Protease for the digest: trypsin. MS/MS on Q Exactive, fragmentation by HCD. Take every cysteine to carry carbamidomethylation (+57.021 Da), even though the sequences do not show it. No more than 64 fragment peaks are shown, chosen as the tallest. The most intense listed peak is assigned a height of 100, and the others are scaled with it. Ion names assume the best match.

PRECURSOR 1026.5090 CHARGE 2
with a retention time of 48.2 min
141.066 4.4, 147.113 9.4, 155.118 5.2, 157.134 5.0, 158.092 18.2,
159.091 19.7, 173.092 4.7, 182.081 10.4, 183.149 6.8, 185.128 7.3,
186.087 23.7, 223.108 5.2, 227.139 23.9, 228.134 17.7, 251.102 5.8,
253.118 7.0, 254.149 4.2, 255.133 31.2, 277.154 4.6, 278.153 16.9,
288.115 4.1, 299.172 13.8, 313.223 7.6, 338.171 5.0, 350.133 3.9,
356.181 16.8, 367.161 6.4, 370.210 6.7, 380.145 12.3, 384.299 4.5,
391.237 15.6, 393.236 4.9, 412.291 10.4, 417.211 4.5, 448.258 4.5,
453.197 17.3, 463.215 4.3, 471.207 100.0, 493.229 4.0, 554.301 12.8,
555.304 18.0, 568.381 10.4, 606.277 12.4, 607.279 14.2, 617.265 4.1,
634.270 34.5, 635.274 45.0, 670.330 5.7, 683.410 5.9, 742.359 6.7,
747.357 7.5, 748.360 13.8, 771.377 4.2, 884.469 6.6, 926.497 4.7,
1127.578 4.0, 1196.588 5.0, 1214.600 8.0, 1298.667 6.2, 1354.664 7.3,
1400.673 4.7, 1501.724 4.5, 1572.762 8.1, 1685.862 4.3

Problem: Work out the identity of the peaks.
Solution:
- y1, 182.08
- y2, 253.12
- y3, 367.16
- b3, 313.22
- b4, 412.29
- b6, 568.38
- b7, 683.41
- b9, 926.50
- b12, 1127.58
- b13, 1214.60
- b14, 1400.67
- b15, 1501.72
- b16, 1572.76
- y3-17, 350.13
- y4-17, 463.22
- b13-18, 1196.59
- b15-18^2, 742.36
- a4, 384.30
- imm(W), 159.09

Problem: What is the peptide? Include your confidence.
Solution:
- KIAVGVDNESGGSWTALNAY 99%

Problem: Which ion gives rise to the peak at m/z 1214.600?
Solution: m/z 1214.600 is labelled b13, which refers to the first 13 residues (KIAVGVDNESGGS), charge 1+.

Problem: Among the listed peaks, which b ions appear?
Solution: b3, b4, b6, b7, b9, b12, b13, b14, b15 and b16.

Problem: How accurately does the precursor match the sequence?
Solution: The calculated m/z comes out at 1026.5053, for an error of +3.6 ppm.